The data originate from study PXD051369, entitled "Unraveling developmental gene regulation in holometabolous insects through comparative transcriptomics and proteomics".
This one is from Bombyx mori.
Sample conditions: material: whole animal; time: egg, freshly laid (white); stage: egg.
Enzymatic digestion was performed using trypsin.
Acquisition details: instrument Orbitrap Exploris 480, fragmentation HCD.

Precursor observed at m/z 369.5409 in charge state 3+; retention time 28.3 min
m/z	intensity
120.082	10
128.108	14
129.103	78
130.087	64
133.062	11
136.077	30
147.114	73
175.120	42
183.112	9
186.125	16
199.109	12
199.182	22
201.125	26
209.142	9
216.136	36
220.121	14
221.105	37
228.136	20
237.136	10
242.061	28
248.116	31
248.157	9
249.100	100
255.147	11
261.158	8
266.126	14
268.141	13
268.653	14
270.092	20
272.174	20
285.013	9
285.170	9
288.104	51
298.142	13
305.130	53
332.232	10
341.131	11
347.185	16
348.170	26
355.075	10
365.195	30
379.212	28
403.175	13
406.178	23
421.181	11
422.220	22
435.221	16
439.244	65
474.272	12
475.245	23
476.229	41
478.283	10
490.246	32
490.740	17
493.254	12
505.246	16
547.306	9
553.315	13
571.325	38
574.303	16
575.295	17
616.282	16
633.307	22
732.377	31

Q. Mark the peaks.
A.
m/z 175.120: y1
m/z 255.147: y2-NH3
m/z 268.141: b2-NH3
m/z 268.653: b5++
m/z 272.174: y2
m/z 285.170: b2
m/z 365.195: b3-NH3
m/z 422.220: b4-NH3
m/z 439.244: b4
m/z 474.272: y4
m/z 553.315: y5-H2O
m/z 571.325: y5

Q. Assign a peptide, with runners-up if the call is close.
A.
#1 QRPGPPTTPR	secure

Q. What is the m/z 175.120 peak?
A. mz=175.120; ion=y1; description=the last residue (R), charge 1+